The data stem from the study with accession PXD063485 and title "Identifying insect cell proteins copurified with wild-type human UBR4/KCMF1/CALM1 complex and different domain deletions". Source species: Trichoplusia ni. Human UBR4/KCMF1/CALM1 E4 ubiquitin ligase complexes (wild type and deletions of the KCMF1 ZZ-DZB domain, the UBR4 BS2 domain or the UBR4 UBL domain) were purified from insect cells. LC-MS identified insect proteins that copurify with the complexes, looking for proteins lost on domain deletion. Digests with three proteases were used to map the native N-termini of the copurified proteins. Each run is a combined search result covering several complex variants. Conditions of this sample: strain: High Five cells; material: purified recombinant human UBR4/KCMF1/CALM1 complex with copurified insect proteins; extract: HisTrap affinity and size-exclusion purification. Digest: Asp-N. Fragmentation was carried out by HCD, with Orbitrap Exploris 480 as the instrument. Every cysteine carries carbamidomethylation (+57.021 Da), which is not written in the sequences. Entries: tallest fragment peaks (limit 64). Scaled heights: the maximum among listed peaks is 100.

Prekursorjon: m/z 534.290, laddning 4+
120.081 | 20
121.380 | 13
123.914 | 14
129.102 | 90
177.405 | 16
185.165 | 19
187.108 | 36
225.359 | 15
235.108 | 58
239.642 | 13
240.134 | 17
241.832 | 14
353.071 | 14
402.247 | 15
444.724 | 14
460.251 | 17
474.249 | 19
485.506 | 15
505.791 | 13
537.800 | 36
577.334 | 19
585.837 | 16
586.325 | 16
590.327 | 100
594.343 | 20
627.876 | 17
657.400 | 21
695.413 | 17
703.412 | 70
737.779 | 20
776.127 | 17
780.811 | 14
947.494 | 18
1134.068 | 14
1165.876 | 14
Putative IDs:
1. DFKKEEAVINEKLSTLNR | 90%
Chemical formula: C93H156N26O31
Calculated monoisotopic mass: 2133.1430 Da
Explained intensity: 43%
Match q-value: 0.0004
Neutral mass: 2133.131 Da
Order not fixed by the main ion series: D1-V8, N10-K12, S14-T15, L16-R18
Fragment annotation:
402.247: y3
590.327: y5
703.412: y6
537.800: y9²⁺
594.343: y10²⁺
947.494: b8
474.249: b8²⁺
585.837: y10-NH3²⁺
235.108: a2
120.081: imm F